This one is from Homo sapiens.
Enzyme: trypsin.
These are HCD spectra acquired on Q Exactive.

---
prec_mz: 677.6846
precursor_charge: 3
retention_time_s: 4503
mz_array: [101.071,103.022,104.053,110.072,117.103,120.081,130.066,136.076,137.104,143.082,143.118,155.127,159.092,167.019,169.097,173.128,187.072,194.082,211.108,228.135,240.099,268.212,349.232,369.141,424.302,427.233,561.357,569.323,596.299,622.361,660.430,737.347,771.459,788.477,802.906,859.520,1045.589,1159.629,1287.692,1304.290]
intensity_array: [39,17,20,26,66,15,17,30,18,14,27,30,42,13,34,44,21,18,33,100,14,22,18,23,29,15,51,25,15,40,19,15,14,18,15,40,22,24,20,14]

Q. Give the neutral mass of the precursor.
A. Applying (m/z − 1.00728) × 3 yields 2030.032 Da.

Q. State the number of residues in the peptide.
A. Length: 18 residues.

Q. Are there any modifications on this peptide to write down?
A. Yes, list a heavy SILAC label on K18.

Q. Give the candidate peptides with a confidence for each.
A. {"VQQAGEMQNWAQVHGVLK(+8.01)": "very strong"}

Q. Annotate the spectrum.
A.
ion	m/z
b2	228.14
y5	561.36
imm. W	159.09
y8	859.52
imm. Q	101.07
b2-NH3	211.11
y1	155.13
y4	424.30
imm. H	110.07
y10	1159.63
y9	1045.59
y2	268.21
internal-GE	187.07
y11	1287.69
imm. M	104.05
y6	660.43
y7	788.48
b4	427.23
y14^2+	802.91
y7-NH3	771.46

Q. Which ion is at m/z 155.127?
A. Peak at m/z 155.127, assigned y1: the last residue (K), charge 1+.

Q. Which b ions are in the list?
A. b2 and b4.